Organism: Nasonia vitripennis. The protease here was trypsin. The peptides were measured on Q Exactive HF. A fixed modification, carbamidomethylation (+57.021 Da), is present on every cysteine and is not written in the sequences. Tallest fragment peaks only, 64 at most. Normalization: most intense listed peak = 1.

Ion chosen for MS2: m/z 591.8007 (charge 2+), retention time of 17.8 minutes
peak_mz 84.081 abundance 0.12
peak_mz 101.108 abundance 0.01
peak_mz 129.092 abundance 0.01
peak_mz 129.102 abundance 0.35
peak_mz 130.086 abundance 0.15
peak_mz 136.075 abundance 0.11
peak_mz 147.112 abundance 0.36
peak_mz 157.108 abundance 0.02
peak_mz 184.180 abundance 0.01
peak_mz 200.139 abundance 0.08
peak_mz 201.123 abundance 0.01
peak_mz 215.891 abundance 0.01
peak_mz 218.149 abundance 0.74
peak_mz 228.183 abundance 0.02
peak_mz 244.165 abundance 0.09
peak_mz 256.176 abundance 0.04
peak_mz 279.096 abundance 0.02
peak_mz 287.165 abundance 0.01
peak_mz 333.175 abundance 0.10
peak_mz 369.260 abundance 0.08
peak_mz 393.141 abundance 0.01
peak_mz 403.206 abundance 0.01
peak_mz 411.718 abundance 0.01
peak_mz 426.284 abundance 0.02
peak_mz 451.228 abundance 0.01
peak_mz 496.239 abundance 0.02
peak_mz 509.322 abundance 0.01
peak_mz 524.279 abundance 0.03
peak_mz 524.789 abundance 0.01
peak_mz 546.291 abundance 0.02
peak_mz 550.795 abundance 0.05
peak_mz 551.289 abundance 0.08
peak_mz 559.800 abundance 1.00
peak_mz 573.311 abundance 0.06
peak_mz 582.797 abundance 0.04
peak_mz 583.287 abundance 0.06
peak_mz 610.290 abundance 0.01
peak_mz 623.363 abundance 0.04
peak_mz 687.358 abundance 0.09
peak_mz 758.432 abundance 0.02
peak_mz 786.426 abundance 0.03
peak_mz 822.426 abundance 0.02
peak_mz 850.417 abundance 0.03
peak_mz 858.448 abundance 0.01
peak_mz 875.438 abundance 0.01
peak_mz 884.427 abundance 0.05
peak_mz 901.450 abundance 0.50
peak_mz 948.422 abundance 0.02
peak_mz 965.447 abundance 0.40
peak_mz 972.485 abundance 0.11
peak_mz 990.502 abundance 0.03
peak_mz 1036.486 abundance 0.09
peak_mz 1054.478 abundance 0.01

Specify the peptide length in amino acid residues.
Its length is 10 residues.

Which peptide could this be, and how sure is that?
RVLGM[+15.9949]NYDAK
Estimated probability: 0.99

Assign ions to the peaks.
* 84.081 = imm K-NH3
* 101.108 = imm K
* 129.102 = y1-H2O
* 130.086 = y1-NH3
* 136.075 = imm Y
* 147.112 = y1
* 200.139 = y2-H2O
* 201.123 = y2-NH3
* 218.149 = y2
* 228.183 = a2
* 256.176 = b2
* 279.096 = internal-YD
* 287.165 = b5(2+)
* 333.175 = y3
* 369.260 = b3
* 393.141 = internal-NYD
* 426.284 = b4
* 496.239 = y4
* 509.322 = b5-CH4SO
* 559.800 = p-CH4SO(2+)
* 573.311 = b5
* 582.797 = p-H2O(2+)
* 583.287 = p-NH3(2+)
* 623.363 = b6-CH4SO
* 687.358 = b6
* 786.426 = b7-CH4SO
* 822.426 = a7
* 850.417 = b7
* 901.450 = b8-CH4SO
* 948.422 = b8-NH3
* 965.447 = b8
* 972.485 = b9-CH4SO
* 1036.486 = b9

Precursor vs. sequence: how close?
The calculated m/z equals 591.8004; accordingly, the error equals +0.5 ppm.

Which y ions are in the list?
y1, y2, y3 and y4.

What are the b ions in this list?
b2, b3, b4, b5, b6, b7, b8 and b9.